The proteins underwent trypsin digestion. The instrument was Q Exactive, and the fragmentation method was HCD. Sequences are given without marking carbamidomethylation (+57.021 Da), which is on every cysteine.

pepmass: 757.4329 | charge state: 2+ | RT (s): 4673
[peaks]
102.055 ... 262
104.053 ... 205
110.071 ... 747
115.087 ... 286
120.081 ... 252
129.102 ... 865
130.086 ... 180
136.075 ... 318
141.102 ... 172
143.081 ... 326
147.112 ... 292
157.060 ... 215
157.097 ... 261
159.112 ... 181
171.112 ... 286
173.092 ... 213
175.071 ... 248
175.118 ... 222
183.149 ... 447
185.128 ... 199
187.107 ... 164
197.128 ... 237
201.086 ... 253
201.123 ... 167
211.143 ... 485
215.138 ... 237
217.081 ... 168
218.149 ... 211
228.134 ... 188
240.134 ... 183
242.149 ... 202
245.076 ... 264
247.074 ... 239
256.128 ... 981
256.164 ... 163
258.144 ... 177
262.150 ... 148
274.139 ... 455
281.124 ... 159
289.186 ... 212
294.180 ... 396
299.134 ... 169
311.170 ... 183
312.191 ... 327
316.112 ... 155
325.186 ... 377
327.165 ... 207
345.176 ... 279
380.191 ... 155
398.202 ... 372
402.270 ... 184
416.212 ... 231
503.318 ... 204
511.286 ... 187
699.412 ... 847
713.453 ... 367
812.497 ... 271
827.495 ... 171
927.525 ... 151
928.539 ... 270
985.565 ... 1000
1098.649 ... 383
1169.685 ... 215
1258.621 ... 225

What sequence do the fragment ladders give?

The precursor ion (m/z 757.4329, charge 2+) has a neutral mass of 1512.851 Da.

With water plus a proton (19.018) as the starting point, the y ladder from the C-terminus reads:
y1 147.112: +128.094 = K
y2 218.149: +71.037 = A
y3 289.186: +71.037 = A
y4 402.270: +113.084 = L/I
y5 503.318: +101.048 = T
y7 713.453: +210.135 = possibly L/I + P (order not shown)
y8 827.495: +114.042 = N
y9 928.539: +101.044 = T
y10 985.565: +57.026 = G
y11 1098.649: +113.084 = L/I
y12 1169.685: +71.036 = A
Intact peptide (MH+) less the final y ion: 344.17 = a gap, left open

Reading the b ions from the N-terminus, with a proton (1.007) as the start:
b2 175.071: +174.064 = possibly S + S
b3 274.139: +99.068 = V
b4 345.176: +71.037 = A
b5 416.212: +71.036 = A

These steps get as far as [174.064 Da]VAALGTN[210.135 Da]TLAAK, leaving the gaps open. L is written for L/I.

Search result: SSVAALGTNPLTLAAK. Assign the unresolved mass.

SS weighs 174.064, for the gap of 174.064.
PL weighs 210.137, for the gap of 210.135.
The whole peptide comes to 1512.851 Da, against 1512.851 measured.

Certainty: 99%
Identified fragments: y10 = 985.565, b3-H2O = 256.128, y1-H2O = 129.102, b3 = 274.139, int. PLT-H2O = 294.180, y11 = 1098.649, int. NPL = 325.186, b5-H2O = 398.202, y7 = 713.453, int. PLT = 312.191, y1 = 147.112, b4 = 345.176, y9 = 928.539, b2 = 175.071, b5 = 416.212, y12 = 1169.685, b2-H2O = 157.060, y3 = 289.186, y2 = 218.149, b4-H2O = 327.165, y5 = 503.318, int. VAA = 242.149, b6-H2O = 511.286, y4 = 402.270, int. SVA-H2O = 240.134, y1-NH3 = 130.086, int. SVA = 258.144, y8 = 827.495, y2-NH3 = 201.123, int. AAL = 256.164